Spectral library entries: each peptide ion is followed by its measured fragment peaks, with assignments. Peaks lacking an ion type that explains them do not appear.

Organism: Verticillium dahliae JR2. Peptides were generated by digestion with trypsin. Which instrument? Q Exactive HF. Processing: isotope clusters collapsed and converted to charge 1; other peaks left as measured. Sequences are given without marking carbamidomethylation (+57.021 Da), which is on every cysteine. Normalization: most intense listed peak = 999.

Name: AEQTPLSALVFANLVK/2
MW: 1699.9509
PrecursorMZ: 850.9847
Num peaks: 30
120.081 42 immonium F
129.102 35 y1-H2O
147.113 62 y1
173.093 125 a2
183.149 100 internal PL-CO
201.087 199 b2
201.123 37 internal LS
202.119 63 internal QT-CO
211.144 68 internal PL
212.103 147 internal QT-H2O
230.114 167 internal QT
240.098 54 internal EQ-H2O
258.110 51 internal EQ
311.133 37 b3-H2O
329.146 230 b3
369.212 54 internal PLSA
412.184 68 b4-H2O
430.193 173 b4
473.308 61 y4
482.297 64 internal PLSAL
544.346 78 y5
581.368 62 internal PLSALV
691.416 233 y6
790.482 162 y7
903.569 163 y8
974.604 122 y9
1061.637 273 y10
1174.723 81 y11
1271.773 999 y12
1372.828 143 y13
Assignment confidence: very strong

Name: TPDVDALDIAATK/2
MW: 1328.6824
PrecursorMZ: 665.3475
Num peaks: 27
129.102 197 y1-H2O
130.086 94 y1-NH3
147.113 231 y1
171.113 404 a2
185.092 111 internal PD-CO
199.108 260 b2
213.087 522 internal PD
230.149 60 y2-H2O
248.161 235 y2
296.123 98 b3-H2O
312.155 124 internal PDV
314.135 616 b3
319.198 197 y3
330.128 42 internal DVD
385.207 233 a4
390.236 233 y4
413.203 92 b4
427.181 146 internal PDVD
503.320 210 y5
618.347 208 y6
731.429 249 y7
802.468 281 y8
827.384 93 b8
917.501 999 y9
1016.560 331 y10
1131.595 489 y11
1228.641 423 y12
Assignment confidence: very strong